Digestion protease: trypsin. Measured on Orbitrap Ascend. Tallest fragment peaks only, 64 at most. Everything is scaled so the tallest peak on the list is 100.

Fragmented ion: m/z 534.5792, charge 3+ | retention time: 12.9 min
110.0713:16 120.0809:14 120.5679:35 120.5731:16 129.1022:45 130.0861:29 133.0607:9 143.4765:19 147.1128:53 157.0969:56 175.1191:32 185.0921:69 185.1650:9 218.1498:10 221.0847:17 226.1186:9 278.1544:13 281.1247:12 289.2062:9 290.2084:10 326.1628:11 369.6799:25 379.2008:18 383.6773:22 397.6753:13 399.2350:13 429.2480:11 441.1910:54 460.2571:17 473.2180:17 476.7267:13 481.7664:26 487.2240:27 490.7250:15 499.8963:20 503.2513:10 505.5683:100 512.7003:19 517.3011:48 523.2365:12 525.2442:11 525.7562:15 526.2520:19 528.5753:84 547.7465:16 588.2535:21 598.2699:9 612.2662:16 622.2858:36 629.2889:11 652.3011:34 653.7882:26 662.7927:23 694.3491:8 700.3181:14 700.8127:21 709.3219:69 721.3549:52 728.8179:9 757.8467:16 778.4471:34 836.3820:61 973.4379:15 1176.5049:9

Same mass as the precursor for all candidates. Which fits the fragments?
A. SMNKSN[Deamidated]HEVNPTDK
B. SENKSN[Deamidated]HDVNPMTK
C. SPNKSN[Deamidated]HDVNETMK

Option C. For the b and y ions, the match counts are 2 for A, 4 for B and 20 for C.

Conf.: good
Ion assignments: 110.0713 (imm. H); 129.1022 (y_1-H2O); 130.0861 (y_1-NH3); 147.1128 (y_1); 157.0969 (a_2); 185.0921 (b_2); 278.1544 (y_2); 281.1247 (b_3-H2O); 379.2008 (y_3); 383.6773 (b_7^2); 441.1910 (b_8^2); 473.2180 (y_12^3); 487.2240 (y_8^2); 490.7250 (b_9^2); 505.5683 (y_13^3); 528.5753 (prec-H2O^3); 547.7465 (b_10^2); 588.2535 (y_10^2); 612.2662 (b_11^2); 622.2858 (y_5); 629.2889 (b_6); 652.3011 (y_11^2); 653.7882 (b_12-H2O^2); 662.7927 (b_12^2); 700.3181 (y_12-H2O^2); 700.8127 (y_12-NH3^2); 709.3219 (y_12^2); 721.3549 (y_6); 757.8467 (y_13^2); 836.3820 (y_7); 973.4379 (y_8)